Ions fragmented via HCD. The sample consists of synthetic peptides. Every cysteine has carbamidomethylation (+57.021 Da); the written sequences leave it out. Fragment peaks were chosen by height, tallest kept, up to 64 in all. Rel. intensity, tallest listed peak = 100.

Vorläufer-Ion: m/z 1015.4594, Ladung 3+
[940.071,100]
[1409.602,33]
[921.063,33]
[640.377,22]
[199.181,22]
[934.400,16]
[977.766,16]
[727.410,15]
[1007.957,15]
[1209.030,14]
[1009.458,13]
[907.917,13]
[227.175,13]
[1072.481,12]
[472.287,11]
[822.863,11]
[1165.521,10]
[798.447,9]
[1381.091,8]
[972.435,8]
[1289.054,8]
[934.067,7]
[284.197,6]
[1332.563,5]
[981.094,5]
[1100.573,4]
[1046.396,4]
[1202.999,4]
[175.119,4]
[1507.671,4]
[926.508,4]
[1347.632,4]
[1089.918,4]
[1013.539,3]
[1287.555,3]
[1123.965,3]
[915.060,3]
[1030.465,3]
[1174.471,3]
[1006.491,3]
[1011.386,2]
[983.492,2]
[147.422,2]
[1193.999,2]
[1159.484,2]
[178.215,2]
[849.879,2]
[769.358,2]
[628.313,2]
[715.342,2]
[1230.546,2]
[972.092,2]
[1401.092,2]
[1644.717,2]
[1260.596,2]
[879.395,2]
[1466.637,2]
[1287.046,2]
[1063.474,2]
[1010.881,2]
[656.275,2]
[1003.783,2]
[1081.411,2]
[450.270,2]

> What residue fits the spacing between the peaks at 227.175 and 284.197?
Here the gap is 57.022, a match for glycine (G) with its residue mass of 57.021.

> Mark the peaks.
175.119: y1 +R | 472.287: y4 +PSL | 640.377: y6 +PA | 727.410: y7 +S | 798.447: y8 +A | 926.508: y9 +Q | 1013.539: y10 +S | 1100.573: y11 +S | 1260.596: y12 +C | 1347.632: y13 +S | 1507.671: y14 +C | 1644.717: y15 +H | 822.863: y15(2+) | 907.917: y17(2+) +GL | 972.435: y18(2+) +E | 1007.957: y19(2+) +A | 1072.481: y20(2+) +E | 1165.521: y21(2+) +W | 1209.030: y22(2+) +S | 1289.054: y23(2+) +C | 1332.563: y24(2+) +S | 1381.091: y25(2+) +P | 921.063: y25(3+) | 1409.602: y26(2+) +G | 940.071: y26(3+) | 977.766: y27(3+) +L | 227.175: b2 +LL | 284.197: b3 +G | 628.313: b6 +PSC | 715.342: b7 +S | 1030.465: b9 +WE | 1230.546: b11 +AE | 1287.555: b12 +G | 769.358: b14(2+) +LH | 1123.965: b20(2+) | 1159.484: b21(2+) +A | 1202.999: b22(2+) +S | 1287.046: b24(2+) +PA | 1063.474: y20-H2O(2+) | 1401.092: y26-NH3(2+) | 450.270: b5-H2O | 1193.999: b22-H2O(2+) | 199.181: a2 | 1009.458: parent-H2O(3+)

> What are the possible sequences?
LLGPSCSWEAEGLHCSCSSQASPAPSLR
P(correct): 99%